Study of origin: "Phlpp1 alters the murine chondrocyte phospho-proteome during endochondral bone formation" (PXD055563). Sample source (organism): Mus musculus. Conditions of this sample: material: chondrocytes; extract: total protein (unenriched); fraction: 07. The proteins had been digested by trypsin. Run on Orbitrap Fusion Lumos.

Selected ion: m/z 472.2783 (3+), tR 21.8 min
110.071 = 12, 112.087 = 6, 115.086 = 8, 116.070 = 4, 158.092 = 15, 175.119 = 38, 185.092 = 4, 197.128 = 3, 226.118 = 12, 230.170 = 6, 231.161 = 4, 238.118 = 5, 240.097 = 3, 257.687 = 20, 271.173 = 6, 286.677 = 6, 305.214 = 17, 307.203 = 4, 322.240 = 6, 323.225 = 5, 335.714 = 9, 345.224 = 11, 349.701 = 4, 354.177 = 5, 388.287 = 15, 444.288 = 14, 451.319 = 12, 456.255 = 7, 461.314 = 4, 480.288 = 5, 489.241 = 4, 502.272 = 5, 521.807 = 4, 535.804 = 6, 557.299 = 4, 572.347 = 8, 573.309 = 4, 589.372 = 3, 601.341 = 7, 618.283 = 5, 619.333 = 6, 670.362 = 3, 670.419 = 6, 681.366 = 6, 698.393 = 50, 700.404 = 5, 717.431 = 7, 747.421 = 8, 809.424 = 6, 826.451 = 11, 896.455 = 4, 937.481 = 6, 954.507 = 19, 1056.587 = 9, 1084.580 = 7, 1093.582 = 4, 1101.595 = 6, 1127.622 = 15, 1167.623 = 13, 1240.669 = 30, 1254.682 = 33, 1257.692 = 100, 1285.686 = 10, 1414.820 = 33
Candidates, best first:
- [+304.2071]-RQQPQQGLR (secure)
Modified residues: a TMTpro tag on the N-terminus
Formula: C53[13C]7H104N20[15N]2O17
Mass error: +0.4 ppm
Intensity explained: 43%
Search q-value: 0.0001
Source protein: Atlastin-2 (Atl2, Q6PA06)
Protein positions: 10-18
Organism: Mus musculus
Interpreted peaks: imm R-NH3 = 112.087; y1-NH3+ = 158.092; y1+ = 175.119; b1++ = 231.161; y2-NH3+ = 271.173; b2-NH3++ = 286.677; cleaved tag = 305.214; y3+ = 345.224; y6++ = 349.701; int(QQP) = 354.177; y4-NH3+ = 456.255; b1+ = 461.314; b6++ = 535.804; b2-NH3+ = 572.347; b2+ = 589.372; y5+ = 601.341; y6-NH3+ = 681.366; y6+ = 698.393; b3-NH3+ = 700.404; b3+ = 717.431; y7-NH3+ = 809.424; y7+ = 826.451; y8-NH3+ = 937.481; y8+ = 954.507; b7+ = 1127.622; p+ = 1414.820